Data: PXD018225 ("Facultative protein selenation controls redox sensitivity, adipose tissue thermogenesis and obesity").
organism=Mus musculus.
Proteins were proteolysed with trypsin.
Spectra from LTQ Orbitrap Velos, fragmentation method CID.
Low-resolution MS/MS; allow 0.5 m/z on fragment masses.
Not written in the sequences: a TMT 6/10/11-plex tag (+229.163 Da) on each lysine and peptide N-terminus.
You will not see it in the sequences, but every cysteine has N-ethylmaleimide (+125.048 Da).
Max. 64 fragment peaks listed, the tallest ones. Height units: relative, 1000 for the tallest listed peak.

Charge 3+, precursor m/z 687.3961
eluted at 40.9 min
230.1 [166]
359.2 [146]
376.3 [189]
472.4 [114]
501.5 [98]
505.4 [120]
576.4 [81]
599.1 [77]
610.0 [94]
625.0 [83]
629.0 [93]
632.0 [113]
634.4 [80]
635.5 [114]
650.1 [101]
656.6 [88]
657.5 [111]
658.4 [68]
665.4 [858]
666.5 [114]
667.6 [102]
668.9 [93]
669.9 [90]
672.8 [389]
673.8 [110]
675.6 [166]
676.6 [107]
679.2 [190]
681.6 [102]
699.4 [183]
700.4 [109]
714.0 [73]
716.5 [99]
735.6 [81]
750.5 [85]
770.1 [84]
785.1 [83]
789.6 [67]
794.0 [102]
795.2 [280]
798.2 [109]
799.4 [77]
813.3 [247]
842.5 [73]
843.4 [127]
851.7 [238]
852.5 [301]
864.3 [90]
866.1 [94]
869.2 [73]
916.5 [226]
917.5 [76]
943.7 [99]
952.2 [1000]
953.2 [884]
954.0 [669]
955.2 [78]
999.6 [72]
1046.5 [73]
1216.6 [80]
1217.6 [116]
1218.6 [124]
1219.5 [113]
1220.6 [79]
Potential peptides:
1. EIYQTYGFLPSRK (0.90)
Modifications: only the fixed ones
Calculated mass: 2059.1508 Da
Error: +7.6 ppm
Matched intensity: 21%
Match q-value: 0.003
Source protein: Heat shock 70 kDa protein 13 (Hspa13, Q8BM72)
Taxon: Mus musculus
Ions assigned: b(1)+ at 359.2 | y(1)+ at 376.3 | b(2)+ at 472.4 | b(6)-H2O++ at 505.4 | y(8)++ at 599.1 | b(3)+ at 635.5 | b(9)++ at 672.8 | prec-H2O+++ at 681.6 | y(4)-NH3+ at 699.4 | y(4)-NH3+ 13C at 700.4 | y(4)+ at 716.5 | y(11)++ at 795.2 | y(12)-H2O++ at 842.5 | y(12)++ at 851.7